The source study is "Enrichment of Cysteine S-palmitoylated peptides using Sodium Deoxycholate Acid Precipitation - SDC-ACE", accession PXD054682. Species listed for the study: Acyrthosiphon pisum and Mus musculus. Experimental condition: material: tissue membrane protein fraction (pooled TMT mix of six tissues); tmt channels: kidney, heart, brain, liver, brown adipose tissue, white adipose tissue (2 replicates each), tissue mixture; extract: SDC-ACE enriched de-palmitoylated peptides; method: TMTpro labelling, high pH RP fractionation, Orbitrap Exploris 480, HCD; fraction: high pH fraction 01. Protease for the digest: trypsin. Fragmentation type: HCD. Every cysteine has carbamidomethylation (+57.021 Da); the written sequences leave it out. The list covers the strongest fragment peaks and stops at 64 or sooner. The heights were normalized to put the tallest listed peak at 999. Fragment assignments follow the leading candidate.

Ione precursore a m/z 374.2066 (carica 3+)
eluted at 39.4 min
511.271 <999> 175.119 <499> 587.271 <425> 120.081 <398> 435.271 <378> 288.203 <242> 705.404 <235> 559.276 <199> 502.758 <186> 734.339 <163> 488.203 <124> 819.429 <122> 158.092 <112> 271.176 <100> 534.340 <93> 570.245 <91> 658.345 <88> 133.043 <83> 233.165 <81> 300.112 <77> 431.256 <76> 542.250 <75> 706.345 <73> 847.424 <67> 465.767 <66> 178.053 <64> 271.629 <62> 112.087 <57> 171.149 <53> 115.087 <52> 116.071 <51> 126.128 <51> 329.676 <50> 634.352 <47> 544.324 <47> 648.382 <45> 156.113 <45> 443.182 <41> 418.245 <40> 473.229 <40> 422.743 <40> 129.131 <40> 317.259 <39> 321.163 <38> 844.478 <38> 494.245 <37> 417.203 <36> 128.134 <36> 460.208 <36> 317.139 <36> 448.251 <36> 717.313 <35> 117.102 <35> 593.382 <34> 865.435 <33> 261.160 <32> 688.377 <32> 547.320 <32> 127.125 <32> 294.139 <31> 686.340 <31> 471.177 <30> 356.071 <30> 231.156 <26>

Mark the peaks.
175.119 y1+; 288.203 y2+; 435.271 y3+; 534.340 y4+; 648.382 y5+; 705.404 y6+; 431.256 y7++; 511.271 y8++; 473.229 b4+; 587.271 b5+; 294.139 b5++; 686.340 b6+; 158.092 y1-NH3+; 271.176 y2-NH3+; 418.245 y3-NH3+; 688.377 y6-NH3+; 844.478 y7-NH3+; 422.743 y7-NH3++; 502.758 y8-NH3++; 570.245 b5-NH3+; 559.276 a5+; 658.345 a6+; 233.165 internal FL-CO; 261.160 internal FL; 317.139 internal CR; 488.203 internal CRGN; 112.087 immonium R-NH3; 120.081 immonium F; 133.043 immonium C(cam)

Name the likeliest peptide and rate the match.
VCRGNVFLR
Confidence: 0.99

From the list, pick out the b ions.
b4, b5 and b6.

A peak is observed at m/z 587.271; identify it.
m/z 587.271 is labelled b5+, which refers to the first 5 residues (VCRGN), charge 1+.

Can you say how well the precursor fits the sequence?
The calculated m/z comes out at 374.2063, for an error of +0.7 ppm.

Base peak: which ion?
m/z 511.271 is assigned as y8++, that is, the last 8 residues (CRGNVFLR), charge 2+.